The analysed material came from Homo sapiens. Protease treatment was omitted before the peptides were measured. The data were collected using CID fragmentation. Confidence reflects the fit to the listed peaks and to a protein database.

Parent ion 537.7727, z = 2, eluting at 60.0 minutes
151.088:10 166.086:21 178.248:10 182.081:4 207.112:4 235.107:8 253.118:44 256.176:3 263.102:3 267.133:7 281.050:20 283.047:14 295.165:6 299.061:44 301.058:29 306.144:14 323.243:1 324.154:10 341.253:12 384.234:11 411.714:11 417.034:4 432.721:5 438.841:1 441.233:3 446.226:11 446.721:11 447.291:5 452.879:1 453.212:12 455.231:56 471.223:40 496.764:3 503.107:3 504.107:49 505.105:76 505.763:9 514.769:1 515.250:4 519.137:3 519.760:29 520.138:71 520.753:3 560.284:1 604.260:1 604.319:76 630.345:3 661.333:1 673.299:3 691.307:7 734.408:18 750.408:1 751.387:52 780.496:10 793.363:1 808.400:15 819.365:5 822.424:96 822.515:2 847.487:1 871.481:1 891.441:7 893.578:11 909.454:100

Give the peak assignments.
166.086 → y1+ +F
253.118 → y2+ +S
324.154 → y3+ +A
471.223 → y4+ +F
691.307 → y6+ +GY
819.365 → y7+ +Q
256.176 → b2+ +RV
384.234 → b3+ +Q
604.319 → b5+ +GY
751.387 → b6+ +F
822.424 → b7+ +A
411.714 → b7++
909.454 → b8+ +S
455.231 → b8++
235.107 → y2-H2O+
306.144 → y3-H2O+
453.212 → y4-H2O+
673.299 → y6-H2O+
891.441 → b8-H2O+
446.226 → b8-H2O++
446.721 → b8-NH3++

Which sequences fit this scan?
RVQGYFASF (confident, 99%)

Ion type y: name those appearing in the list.
y1, y2, y3, y4, y6 and y7.

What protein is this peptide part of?
E3 ubiquitin-protein ligase RNF213 (RNF213, Q63HN8), residues 2927 to 2935.